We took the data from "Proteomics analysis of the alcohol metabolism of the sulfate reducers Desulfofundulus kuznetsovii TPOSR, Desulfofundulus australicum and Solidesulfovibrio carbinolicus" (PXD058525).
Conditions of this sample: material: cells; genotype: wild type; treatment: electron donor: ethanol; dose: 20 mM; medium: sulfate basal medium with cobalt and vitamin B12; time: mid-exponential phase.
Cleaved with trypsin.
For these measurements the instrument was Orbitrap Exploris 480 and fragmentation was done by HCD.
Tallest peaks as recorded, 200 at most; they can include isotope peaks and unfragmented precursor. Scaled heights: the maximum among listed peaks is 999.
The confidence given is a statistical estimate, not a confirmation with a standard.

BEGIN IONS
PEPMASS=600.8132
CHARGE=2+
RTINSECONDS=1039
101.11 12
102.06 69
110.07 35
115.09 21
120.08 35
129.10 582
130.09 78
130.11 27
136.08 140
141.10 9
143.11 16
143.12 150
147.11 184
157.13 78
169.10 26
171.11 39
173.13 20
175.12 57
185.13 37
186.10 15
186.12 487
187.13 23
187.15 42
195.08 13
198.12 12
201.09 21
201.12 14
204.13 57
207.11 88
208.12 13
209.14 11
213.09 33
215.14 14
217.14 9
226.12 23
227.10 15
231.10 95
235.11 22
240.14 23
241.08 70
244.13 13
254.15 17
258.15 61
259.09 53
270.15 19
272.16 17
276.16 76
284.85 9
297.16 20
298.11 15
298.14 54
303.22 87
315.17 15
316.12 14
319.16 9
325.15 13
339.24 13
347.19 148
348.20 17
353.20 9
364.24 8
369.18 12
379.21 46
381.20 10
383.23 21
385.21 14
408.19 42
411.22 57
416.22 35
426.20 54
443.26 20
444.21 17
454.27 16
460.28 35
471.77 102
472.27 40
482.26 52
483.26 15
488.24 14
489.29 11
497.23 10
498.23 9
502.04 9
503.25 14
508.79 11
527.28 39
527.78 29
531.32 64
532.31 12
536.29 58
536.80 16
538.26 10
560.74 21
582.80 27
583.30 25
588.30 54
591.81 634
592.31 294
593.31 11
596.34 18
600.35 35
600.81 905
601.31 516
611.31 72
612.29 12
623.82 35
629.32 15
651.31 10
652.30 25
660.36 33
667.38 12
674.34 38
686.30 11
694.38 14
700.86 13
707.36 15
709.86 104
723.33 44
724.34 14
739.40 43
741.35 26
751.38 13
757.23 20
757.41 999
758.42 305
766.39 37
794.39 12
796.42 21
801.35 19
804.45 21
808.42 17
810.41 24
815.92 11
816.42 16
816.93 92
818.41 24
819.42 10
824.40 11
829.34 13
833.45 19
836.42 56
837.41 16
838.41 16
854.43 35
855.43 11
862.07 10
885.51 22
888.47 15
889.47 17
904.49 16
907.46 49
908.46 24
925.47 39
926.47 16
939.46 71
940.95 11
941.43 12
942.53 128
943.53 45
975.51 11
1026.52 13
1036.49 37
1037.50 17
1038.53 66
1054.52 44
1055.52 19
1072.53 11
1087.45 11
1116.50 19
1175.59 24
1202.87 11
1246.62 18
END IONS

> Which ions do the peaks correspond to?
757.41: y7, 600.81: prec^2+, 591.81: prec-18^2+, 129.10: y1-18, 601.31: prec^2+ isotope, 186.12: internal GK, 758.42: y7 isotope, 592.31: prec-18^2+ isotope, 147.11: y1, 347.19: y3, 942.53: y9, 471.77: y9^2+, 231.10: a2, 157.13: internal AI-28, 130.09: y1-17, 276.16: y2, 611.31: internal PEAIAE, 241.08: b2-18, 102.06: a1, 531.32: y5, 258.15: y2-18, 536.29: y10^2+, 411.22: internal PEAI, 836.42: b8-18, 426.20: b4-18, 298.14: internal PEA, 259.09: b2, 482.26: internal PEAIA, 907.46: b9-18, 379.21: y7^2+, 943.53: y9 isotope, 1054.52: b10, 723.33: b7-18, 739.40: y7-18, 472.27: y9^2+ isotope, 527.28: y10-18^2+, 925.47: b9, 1036.49: b10-18, 185.13: internal AI, 460.28: y4, 854.43: b8, 416.22: a4, 660.36: y6, 527.78: y10-18^2+ isotope, 130.11: y1-18 isotope, 741.35: b7, 652.30: b6-18, 908.46: b9-18 isotope, 187.13: internal GK isotope, 885.51: y8, 201.09: internal EA, 443.26: y8^2+, 1055.52: b10 isotope, 1037.50: b10-18 isotope, 444.21: b4, 348.20: y3 isotope, 837.41: b8-18 isotope, 838.41: b8-18 2nd isotope, 536.80: y10^2+ isotope, 483.26: internal PEAIA isotope, 227.10: internal PE, 298.11: b3-18, 316.12: b3, 1026.52: a10, 101.11: immonium K, 855.43: b8 isotope

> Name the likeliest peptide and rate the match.
EEGKPEAIAEK (0.99)